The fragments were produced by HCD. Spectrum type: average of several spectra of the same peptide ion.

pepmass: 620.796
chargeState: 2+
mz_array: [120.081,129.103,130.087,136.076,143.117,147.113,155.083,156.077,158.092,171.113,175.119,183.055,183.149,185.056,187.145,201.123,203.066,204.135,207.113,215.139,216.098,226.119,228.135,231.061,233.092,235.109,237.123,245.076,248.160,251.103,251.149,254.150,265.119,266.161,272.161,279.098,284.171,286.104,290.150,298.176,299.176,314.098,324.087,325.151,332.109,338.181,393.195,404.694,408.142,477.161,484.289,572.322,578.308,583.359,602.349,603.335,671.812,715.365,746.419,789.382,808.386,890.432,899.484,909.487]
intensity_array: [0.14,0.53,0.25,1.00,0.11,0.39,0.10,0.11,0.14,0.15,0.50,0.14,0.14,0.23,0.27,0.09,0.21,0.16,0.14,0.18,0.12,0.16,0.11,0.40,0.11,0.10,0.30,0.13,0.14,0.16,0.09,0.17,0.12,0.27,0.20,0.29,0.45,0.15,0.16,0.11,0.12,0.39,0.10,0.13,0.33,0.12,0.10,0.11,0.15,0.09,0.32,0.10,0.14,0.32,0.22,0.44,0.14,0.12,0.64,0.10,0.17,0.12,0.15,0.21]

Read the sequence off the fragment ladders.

Neutral mass 1239.577 Da (precursor m/z 620.796, 2+).

y series | from C-terminus | start H2O + H+ (19.018):
y1 147.113: +128.095 = K
y2 284.171: +137.058 = H
y4 484.289: +200.118 = possibly L/I + S, or T + V (order not shown)
y5 583.359: +99.070 = V
y6 746.419: +163.060 = Y
y7 909.487: +163.068 = Y
Intact peptide (MH+) less the final y ion: 331.10 = residues not identified by this step

For the b series, read from the N-terminus and start from a proton (1.007):
b2 231.061: +230.054 = tentatively D + D
b3 332.109: +101.048 = T

That gives {230.054}TYYV{200.118}HK; these steps do not settle the rest.

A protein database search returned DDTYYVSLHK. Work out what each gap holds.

230.054: DD, 230.054 by calculation
200.118: SL, 200.116 by calculation
The whole peptide comes to 1239.577 Da, against 1239.577 measured.

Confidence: 99%
Fragment annotation: {"y1-18": 129.103, "y1-17": 130.087, "immonium Y": 136.076, "y1": 147.113, "a2": 203.066, "b2": 231.061, "y2-18": 266.161, "y2": 284.171, "b3-18": 314.098, "b3": 332.109, "int(SLH)": 338.181, "b4-18": 477.161, "y4": 484.289, "y5": 583.359, "y6": 746.419, "y7": 909.487}